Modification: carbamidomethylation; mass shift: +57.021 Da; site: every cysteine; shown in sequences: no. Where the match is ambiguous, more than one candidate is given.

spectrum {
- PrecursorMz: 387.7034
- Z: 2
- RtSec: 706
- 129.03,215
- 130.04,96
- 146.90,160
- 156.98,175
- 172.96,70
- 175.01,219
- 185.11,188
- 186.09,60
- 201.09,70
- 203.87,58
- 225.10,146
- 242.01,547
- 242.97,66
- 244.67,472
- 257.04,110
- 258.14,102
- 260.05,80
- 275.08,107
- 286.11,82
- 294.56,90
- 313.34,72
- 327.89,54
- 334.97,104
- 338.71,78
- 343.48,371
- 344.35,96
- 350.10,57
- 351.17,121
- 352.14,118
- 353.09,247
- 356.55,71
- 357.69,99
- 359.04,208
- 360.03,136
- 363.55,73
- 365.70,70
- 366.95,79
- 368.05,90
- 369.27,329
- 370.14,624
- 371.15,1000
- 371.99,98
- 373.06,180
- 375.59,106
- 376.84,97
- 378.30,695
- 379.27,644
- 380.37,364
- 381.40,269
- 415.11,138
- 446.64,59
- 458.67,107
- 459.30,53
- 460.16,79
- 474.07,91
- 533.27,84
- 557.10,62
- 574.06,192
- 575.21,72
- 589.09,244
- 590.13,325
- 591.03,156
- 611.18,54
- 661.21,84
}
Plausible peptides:
* EAGTTPAK (confidence 0.75)
* another sequence or form (confidence 0.25)
Neutral mass: 773.392 Da
Marked peaks:
129.03  y1-H2O
146.90  y1
172.96  a2
359.04  b4
378.30  precursor-H2O^2
460.16  b5
574.06  y6
575.21  y6 M+1

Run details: Enzyme used for proteolysis: trypsin. Fragmentation method: CID. Expect fragment mass errors of up to 0.5 m/z.